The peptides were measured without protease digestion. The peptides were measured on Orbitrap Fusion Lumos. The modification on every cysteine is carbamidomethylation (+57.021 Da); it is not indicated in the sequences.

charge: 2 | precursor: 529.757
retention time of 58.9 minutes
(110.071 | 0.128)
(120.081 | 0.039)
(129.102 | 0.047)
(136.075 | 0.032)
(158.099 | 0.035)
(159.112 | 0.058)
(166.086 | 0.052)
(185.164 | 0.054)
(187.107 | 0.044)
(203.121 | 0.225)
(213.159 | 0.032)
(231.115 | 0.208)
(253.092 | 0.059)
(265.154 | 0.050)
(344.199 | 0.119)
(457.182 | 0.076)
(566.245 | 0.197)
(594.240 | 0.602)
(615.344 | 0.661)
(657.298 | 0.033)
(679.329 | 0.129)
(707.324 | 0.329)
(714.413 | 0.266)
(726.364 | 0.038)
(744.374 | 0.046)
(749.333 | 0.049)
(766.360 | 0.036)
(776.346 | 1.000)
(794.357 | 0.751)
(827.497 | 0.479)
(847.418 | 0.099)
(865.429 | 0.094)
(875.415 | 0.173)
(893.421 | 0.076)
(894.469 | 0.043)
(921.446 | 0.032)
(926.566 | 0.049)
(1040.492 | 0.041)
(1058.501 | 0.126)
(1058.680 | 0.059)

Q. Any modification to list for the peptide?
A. No modifications to list.

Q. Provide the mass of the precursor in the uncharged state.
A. 1057.499 Da, where the mass equals 2 times (m/z − 1.00728).

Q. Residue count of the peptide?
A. 9 residues.

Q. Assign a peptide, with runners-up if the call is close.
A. HDFGHLSVF
ID confidence: confident

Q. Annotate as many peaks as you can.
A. 110.071 is imm. H | 120.081 is imm. F | 159.112 is SV-CO internal | 166.086 is y1 | 187.107 is SV internal | 253.092 is b2 | 265.154 is y2 | 457.182 is b4 | 566.245 is a5 | 594.240 is b5 | 679.329 is a6 | 707.324 is b6 | 766.360 is a7 | 776.346 is b7-H2O | 794.357 is b7 | 865.429 is a8 | 875.415 is b8-H2O | 893.421 is b8 | 921.446 is y8 | 1058.501 is prec

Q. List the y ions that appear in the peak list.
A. y1, y2 and y8.